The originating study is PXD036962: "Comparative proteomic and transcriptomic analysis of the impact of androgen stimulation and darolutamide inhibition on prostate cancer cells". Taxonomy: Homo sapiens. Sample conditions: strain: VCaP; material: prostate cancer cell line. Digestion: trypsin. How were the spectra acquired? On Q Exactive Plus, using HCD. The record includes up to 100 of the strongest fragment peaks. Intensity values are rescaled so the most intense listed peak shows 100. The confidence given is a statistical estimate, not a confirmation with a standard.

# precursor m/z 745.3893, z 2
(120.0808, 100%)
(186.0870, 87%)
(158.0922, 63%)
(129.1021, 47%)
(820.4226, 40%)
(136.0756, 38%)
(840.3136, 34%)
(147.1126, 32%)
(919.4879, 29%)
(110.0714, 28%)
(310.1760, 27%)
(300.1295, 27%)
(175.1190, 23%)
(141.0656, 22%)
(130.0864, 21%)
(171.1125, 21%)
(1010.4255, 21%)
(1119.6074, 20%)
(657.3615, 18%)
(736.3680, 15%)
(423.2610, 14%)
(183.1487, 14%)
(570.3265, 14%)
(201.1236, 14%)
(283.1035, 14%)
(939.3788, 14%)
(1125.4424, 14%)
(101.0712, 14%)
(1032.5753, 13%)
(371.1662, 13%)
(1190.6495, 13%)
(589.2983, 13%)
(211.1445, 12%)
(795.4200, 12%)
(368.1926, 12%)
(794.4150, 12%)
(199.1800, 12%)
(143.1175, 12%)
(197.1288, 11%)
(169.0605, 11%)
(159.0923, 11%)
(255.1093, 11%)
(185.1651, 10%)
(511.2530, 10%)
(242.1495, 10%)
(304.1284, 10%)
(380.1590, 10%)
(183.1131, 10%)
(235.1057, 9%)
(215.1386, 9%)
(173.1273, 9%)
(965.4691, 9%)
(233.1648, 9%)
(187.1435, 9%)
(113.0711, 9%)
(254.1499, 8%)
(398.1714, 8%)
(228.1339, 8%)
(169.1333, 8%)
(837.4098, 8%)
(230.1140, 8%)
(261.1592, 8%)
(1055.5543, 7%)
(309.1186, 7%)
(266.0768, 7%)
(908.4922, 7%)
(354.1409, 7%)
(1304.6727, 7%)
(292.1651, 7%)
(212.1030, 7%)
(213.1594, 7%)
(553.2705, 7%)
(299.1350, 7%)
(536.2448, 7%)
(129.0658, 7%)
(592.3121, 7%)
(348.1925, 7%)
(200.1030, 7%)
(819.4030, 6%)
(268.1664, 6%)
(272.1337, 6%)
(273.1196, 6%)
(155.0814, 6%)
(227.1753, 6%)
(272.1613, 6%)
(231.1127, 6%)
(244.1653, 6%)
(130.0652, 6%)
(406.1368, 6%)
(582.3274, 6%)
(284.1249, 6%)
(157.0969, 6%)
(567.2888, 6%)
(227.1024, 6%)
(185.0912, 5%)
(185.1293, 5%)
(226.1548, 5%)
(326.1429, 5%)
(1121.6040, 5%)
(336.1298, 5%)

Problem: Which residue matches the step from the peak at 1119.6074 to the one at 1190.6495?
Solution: Taking the difference yields 71.0421, in agreement with alanine (A), residue mass 71.0371.

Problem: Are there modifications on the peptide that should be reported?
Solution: No modification to report.

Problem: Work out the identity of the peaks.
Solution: y1 = 147.1126, y2 = 310.1760, y3 = 423.2610, y4 = 570.3265, y5 = 657.3615, y6 = 820.4226, y7 = 919.4879, y8 = 1032.5753, y9 = 1119.6074, y10 = 1190.6495, b2 = 186.0870, b3 = 300.1295, b4 = 371.1662, y1-H2O = 129.1021, y1-NH3 = 130.0864, y2-H2O = 292.1651, b2-NH3 = 169.0605, b3-NH3 = 283.1035, b4-NH3 = 354.1409, b6-H2O = 553.2705, a2 = 158.0922, a3 = 272.1337, internal SL-CO = 173.1273, internal SL-H2O = 183.1131, internal LV-CO = 185.1651, internal SL = 201.1236, internal LV = 213.1594, internal FL-CO = 233.1648, internal SF = 235.1057, internal ASL-H2O = 254.1499, internal NAS-H2O = 255.1093, internal FL = 261.1592, internal ASL = 272.1613, internal NAS = 273.1196, internal SFL = 348.1925, internal YSF-H2O = 380.1590, internal YSF = 398.1714, internal YSFL = 511.2530, Imm-F = 120.0808, Imm-Y = 136.0756

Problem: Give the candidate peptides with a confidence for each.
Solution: NANASLVYSFLYK
Match confidence: almost certain, 99%
Other possibilities: none

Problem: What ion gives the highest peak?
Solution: For m/z 120.0808, the assignment is Imm-F: the immonium ion of phenylalanine.

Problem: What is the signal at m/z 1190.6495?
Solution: What appears at m/z 1190.6495 is y10, namely the last 10 residues (ASLVYSFLYK), charge 1+.